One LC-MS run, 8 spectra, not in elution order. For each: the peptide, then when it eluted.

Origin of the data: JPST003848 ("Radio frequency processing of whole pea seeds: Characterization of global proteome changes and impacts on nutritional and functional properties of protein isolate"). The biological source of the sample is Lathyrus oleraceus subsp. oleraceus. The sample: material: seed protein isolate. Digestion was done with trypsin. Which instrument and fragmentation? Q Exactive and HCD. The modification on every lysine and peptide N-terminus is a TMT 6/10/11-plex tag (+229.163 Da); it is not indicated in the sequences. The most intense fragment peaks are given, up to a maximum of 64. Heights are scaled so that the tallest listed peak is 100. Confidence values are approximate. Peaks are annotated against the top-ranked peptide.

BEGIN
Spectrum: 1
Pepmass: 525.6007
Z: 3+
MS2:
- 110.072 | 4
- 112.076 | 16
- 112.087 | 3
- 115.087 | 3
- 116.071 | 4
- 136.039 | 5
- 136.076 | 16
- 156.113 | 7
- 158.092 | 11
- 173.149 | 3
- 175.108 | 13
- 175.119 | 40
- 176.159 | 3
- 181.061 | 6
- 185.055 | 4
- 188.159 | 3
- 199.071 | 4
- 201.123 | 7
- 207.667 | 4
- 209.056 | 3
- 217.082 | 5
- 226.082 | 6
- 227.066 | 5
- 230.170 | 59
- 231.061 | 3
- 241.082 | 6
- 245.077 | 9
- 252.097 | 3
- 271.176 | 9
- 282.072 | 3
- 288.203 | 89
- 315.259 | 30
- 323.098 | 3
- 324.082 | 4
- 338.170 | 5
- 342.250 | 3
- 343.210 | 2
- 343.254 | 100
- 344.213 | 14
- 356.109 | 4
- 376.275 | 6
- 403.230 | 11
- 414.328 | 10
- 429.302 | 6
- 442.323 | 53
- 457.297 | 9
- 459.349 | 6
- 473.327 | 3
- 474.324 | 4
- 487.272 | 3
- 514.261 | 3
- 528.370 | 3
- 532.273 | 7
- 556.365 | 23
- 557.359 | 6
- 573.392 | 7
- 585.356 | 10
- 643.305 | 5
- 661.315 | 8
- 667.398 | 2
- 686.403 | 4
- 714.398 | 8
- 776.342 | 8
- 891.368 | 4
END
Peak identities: 175.119 = y1 +R, 288.203 = y2 +L, 403.230 = y3 +D, 532.273 = y4 +E, 661.315 = y5 +E, 776.342 = y6 +D, 891.368 = y7 +D, 343.254 = b1 +L, 442.323 = b2 +V, 556.365 = b3 +N, 158.092 = y1-NH3, 271.176 = y2-NH3, 514.261 = y4-H2O, 643.305 = y5-H2O, 667.398 = b4-NH3, 315.259 = a1, 414.328 = a2, 528.370 = a3, 217.082 = int DE-CO, 227.066 = int DE-H2O, 231.061 = int DD, 245.077 = int DE, 112.087 = R-NH3 immonium, 230.170 = cleaved tag
Proposed peptides:
- LVNQDDEEDLR	very high
Elution time: 41.1 minutes

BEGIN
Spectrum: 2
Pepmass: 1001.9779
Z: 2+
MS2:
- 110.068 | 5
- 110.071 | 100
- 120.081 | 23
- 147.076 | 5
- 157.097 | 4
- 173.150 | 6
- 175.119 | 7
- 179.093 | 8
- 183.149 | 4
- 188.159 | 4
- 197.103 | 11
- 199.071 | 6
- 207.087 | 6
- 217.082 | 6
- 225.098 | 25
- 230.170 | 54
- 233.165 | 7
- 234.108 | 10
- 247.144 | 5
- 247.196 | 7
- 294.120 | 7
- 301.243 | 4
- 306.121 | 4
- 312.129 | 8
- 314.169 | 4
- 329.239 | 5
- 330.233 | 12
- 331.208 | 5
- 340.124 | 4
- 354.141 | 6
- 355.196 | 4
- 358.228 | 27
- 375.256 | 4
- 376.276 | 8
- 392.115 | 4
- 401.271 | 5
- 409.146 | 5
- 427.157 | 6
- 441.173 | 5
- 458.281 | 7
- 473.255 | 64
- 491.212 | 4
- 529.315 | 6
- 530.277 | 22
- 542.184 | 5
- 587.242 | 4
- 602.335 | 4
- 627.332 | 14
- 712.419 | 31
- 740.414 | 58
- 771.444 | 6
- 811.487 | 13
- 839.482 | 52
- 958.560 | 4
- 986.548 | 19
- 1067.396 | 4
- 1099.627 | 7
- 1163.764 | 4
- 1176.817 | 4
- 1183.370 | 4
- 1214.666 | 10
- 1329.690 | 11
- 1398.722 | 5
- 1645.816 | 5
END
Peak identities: 147.076 = y1 +Q, 234.108 = y2 +S, 587.242 = y5 +HSE, 358.228 = b1 +Q, 473.255 = b2 +D, 530.277 = b3 +G, 627.332 = b4 +P, 740.414 = b5 +I, 839.482 = b6 +V, 986.548 = b7 +F, 1099.627 = b8 +I, 1214.666 = b9 +D, 1329.690 = b10 +D, 217.082 = y2-NH3, 330.233 = a1, 712.419 = a5, 811.487 = a6, 958.560 = a7, 197.103 = int SH-CO, 207.087 = int SH-H2O, 225.098 = int SH, 247.144 = int VF, 294.120 = int SHS-H2O, 312.129 = int SHS, 340.124 = int DSH, 354.141 = int HSE, 427.157 = int DSHS, 441.173 = int SHSE, 491.212 = int FIDD, 110.071 = H immonium, 120.081 = F immonium, 230.170 = cleaved tag
Proposed peptides:
- QDGPIVFIDDSHSESQ	very high
Elution time: 57.4 minutes

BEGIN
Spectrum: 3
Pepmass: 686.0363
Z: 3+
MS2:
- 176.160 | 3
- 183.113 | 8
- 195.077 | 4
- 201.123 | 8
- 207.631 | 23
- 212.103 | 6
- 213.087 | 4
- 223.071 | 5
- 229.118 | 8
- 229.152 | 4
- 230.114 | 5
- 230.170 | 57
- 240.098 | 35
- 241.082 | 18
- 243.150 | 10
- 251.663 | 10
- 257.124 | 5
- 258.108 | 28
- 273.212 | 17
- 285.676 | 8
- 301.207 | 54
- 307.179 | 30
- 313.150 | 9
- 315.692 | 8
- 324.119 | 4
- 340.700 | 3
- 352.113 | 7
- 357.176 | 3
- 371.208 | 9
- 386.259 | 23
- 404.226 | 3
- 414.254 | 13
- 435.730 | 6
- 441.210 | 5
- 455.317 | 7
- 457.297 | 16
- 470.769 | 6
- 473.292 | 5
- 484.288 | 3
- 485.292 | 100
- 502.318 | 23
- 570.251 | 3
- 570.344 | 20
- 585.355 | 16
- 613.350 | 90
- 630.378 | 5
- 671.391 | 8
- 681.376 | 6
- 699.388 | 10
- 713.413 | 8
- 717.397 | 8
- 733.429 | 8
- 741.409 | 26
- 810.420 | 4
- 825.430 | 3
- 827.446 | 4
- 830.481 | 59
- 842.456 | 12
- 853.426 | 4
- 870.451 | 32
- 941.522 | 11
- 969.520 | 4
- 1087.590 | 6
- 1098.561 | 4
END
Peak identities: 733.429 = y4, 830.481 = y5 +P, 1087.590 = y7 +EQ, 301.207 = b1 +A, 414.254 = b2 +P(ox), 485.292 = b3 +A, 613.350 = b4 +Q, 741.409 = b5 +Q, 870.451 = b6 +E, 969.520 = b7 +V, 1098.561 = b8 +E, 941.522 = y6-NH3, 470.769 = y6-H2O^2+, 853.426 = b6-NH3, 273.212 = a1, 386.259 = a2, 457.297 = a3, 585.355 = a4, 713.413 = a5, 842.456 = a6, 201.123 = int EV-CO, 229.118 = int EV, 230.114 = int QE-CO, 240.098 = int QE-H2O, 257.124 = int QQ, 258.108 = int QE, 313.150 = int P(ox)AQ, 357.176 = int QEV, 441.210 = int P(ox)AQQ, 455.317 = int PK, 473.292 = int KD, 570.251 = int P(ox)AQQE, 570.344 = int PKD, 699.388 = int PKDE, 230.170 = cleaved tag
Proposed peptides:
- AP(ox)AQQEVEQPKDEL	high
Elution time: 43.2 minutes

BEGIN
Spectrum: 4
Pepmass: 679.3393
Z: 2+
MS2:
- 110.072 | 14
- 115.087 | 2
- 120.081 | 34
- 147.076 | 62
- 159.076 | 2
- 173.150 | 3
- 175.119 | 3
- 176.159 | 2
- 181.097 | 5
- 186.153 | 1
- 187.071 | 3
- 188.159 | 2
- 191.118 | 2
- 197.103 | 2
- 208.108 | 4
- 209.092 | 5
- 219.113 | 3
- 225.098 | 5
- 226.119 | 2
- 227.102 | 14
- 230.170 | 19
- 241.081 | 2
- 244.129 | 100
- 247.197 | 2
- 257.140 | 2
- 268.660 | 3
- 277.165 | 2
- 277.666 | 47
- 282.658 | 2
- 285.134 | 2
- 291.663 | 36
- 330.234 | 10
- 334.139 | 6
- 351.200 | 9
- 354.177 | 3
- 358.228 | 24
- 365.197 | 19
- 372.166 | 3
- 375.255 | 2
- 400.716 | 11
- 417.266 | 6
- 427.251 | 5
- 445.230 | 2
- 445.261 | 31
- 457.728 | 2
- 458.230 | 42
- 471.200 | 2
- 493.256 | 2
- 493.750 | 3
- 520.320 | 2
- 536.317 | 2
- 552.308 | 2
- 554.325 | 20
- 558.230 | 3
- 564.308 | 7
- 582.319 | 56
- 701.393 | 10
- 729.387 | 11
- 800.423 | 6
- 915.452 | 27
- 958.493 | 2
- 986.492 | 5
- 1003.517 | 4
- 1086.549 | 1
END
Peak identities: 147.076 = y1 +Q, 244.129 = y2 +P, 358.228 = b1 +Q, 445.261 = b2 +S, 582.319 = b3 +H, 729.387 = b4 +F, 800.423 = b5 +A, 400.716 = b5^2+, 915.452 = b6 +D, 458.230 = b6^2+, 986.492 = b7 +A, 493.750 = b7^2+, 226.119 = y2-H2O, 227.102 = y2-NH3, 354.177 = y3-H2O, 427.251 = b2-H2O, 564.308 = b3-H2O, 330.234 = a1, 417.266 = a2, 554.325 = a3, 701.393 = a4, 958.493 = a7, 159.076 = int AD-CO, 187.071 = int AD, 191.118 = int FA-CO, 197.103 = int SH-CO, 219.113 = int FA, 225.098 = int SH, 257.140 = int HF-CO, 285.134 = int HF, 334.139 = int FAD, 372.166 = int SHF, 471.200 = int HFAD, 110.072 = H immonium, 120.081 = F immonium, 230.170 = cleaved tag
Proposed peptides:
- QSHFADAQPQ	very high
Elution time: 24.5 minutes

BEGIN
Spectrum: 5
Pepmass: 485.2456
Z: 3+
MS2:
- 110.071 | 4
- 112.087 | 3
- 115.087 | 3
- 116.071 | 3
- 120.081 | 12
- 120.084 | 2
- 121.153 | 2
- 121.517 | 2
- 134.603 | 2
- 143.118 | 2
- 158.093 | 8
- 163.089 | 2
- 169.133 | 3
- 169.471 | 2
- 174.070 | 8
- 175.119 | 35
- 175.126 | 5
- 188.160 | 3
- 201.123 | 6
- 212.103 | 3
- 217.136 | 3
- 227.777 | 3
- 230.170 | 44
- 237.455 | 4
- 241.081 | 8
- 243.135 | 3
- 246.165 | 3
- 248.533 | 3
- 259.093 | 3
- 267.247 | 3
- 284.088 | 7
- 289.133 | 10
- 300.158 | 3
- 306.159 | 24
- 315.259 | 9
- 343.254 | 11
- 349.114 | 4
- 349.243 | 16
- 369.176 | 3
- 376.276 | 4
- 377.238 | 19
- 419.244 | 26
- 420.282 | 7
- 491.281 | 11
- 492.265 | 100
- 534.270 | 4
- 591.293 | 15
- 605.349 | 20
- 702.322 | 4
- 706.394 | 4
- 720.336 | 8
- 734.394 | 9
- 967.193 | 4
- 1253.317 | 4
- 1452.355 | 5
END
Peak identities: 175.119 = y1 +R, 306.159 = y2 +M, 419.244 = y3 +I, 534.270 = y4 +D, 591.293 = y5 +G, 720.336 = y6 +E, 377.238 = b1 +F, 492.265 = b2 +N(deam), 605.349 = b3 +L, 734.394 = b4 +E, 158.093 = y1-NH3, 289.133 = y2-NH3, 702.322 = y6-H2O, 349.243 = a1, 706.394 = a4, 241.081 = int EE-H2O, 243.135 = int LE, 259.093 = int EE, 112.087 = R-NH3 immonium, 120.081 = F immonium, 230.170 = cleaved tag
Proposed peptides:
- FN(deam)LEEGDIMR	very high
Elution time: 61.4 minutes

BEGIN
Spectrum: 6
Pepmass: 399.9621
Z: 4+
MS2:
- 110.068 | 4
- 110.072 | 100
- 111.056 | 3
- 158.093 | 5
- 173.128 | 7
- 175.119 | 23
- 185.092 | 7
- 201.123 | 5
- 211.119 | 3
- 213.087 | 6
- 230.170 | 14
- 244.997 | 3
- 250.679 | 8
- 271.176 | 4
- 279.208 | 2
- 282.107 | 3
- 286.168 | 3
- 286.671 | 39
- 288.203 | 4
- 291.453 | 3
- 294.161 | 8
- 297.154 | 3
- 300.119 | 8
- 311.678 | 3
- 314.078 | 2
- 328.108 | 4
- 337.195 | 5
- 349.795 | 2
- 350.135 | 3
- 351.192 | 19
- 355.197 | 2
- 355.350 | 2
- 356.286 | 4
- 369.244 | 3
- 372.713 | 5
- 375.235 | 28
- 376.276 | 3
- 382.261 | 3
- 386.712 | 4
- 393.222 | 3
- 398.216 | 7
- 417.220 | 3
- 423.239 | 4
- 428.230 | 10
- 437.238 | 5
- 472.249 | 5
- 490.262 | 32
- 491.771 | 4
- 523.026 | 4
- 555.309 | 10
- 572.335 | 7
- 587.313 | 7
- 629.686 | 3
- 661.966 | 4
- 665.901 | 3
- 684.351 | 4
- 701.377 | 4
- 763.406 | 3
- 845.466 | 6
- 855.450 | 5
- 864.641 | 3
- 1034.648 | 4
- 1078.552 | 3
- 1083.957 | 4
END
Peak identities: 175.119 = y1 +R, 288.203 = y2 +L, 375.235 = y3 +S, 490.262 = y4 +D, 587.313 = y5 +P, 294.161 = y5^2+, 572.335 = b3 +RAD, 286.671 = b3^2+, 701.377 = b4 +E, 351.192 = b4^2+, 386.712 = b5^2+ +A, 437.238 = b6^2+ +T, 158.093 = y1-NH3, 271.176 = y2-NH3, 472.249 = y4-H2O, 555.309 = b3-NH3, 684.351 = b4-NH3, 855.450 = b6-H2O, 428.230 = b6-H2O^2+, 173.128 = int SL-CO, 185.092 = int PD-CO, 201.123 = int SL, 213.087 = int PD, 282.107 = int PDS-H2O, 300.119 = int PDS, 110.072 = H immonium, 230.170 = cleaved tag
Proposed peptides:
- RADEATHPDSLR	very high
Elution time: 11.3 minutes

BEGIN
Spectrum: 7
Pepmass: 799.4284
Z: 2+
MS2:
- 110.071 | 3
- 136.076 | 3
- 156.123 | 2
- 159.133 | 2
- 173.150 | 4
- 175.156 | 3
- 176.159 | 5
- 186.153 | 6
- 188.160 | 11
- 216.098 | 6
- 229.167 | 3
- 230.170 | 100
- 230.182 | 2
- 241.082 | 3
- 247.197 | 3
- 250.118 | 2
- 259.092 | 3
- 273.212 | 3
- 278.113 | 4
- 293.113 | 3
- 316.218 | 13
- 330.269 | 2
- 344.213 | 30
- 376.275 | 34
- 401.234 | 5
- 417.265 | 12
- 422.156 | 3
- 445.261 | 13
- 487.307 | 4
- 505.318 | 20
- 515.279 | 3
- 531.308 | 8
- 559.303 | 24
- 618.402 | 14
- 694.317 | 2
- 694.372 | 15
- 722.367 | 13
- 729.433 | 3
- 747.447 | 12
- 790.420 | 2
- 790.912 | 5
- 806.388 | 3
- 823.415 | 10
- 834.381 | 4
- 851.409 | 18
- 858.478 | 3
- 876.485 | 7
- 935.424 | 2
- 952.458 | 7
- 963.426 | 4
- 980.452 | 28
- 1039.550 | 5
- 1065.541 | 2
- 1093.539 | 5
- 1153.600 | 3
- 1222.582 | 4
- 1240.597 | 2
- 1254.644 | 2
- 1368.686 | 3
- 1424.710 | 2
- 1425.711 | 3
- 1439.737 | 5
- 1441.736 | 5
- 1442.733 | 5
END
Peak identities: 376.275 = y1 +K, 505.318 = y2 +E, 618.402 = y3 +I, 747.447 = y4 +E, 876.485 = y5 +E, 1039.550 = y6 +Y, 1153.600 = y7 +N, 1254.644 = y8 +T, 344.213 = b1 +N, 445.261 = b2 +T, 559.303 = b3 +N, 722.367 = b4 +Y, 851.409 = b5 +E, 980.452 = b6 +E, 1093.539 = b7 +I, 1222.582 = b8 +E, 487.307 = y2-H2O, 729.433 = y4-H2O, 858.478 = y5-H2O, 834.381 = b5-NH3, 963.426 = b6-NH3, 316.218 = a1, 417.265 = a2, 531.308 = a3, 694.372 = a4, 823.415 = a5, 952.458 = a6, 1065.541 = a7, 790.420 = prec-H2O^2+, 790.912 = prec-NH3^2+, 216.098 = int TN, 241.082 = int EE-H2O, 250.118 = int NY-CO, 259.092 = int EE, 278.113 = int NY, 293.113 = int YE, 422.156 = int YEE, 136.076 = Y immonium, 230.170 = cleaved tag
Proposed peptides:
- NTNYEEIEK	very high
Elution time: 38.5 minutes

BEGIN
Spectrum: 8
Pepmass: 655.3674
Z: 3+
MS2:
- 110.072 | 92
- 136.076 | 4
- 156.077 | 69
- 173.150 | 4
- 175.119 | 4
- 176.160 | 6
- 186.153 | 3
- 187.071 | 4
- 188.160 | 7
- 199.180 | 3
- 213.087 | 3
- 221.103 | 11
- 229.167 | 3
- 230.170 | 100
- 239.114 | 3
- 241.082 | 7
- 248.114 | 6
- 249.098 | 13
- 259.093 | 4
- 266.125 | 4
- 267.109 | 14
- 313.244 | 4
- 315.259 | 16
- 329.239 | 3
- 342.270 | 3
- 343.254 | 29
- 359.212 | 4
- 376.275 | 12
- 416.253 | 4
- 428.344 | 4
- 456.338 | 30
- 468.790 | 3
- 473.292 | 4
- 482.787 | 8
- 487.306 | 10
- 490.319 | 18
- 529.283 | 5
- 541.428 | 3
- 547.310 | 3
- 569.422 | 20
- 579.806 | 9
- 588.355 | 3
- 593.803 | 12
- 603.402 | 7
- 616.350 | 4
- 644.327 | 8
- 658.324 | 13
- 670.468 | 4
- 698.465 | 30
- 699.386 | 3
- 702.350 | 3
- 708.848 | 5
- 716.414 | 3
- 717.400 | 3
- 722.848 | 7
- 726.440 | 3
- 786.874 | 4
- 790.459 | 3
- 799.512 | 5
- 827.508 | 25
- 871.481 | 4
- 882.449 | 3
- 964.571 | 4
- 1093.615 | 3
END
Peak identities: 156.077 = y1 +H, 871.481 = y5, 343.254 = b1 +I, 456.338 = b2 +L, 569.422 = b3 +L, 698.465 = b4 +E, 827.508 = b5 +E, 964.571 = b6 +H, 482.787 = b6^2+, 1093.615 = b7 +E, 547.310 = b7^2+, 790.459 = b9^2+ +KE, 266.125 = y2-H2O, 267.109 = y2-NH3, 315.259 = a1, 428.344 = a2, 541.428 = a3, 670.468 = a4, 799.512 = a5, 241.082 = int EE-H2O, 259.093 = int EE, 487.306 = int EK, 588.355 = int KET, 616.350 = int EKE, 716.414 = int KETQ, 717.400 = int EKET, 110.072 = H immonium, 230.170 = cleaved tag
Proposed peptides:
- ILLEEHEKETQH	very high
Elution time: 36.4 minutes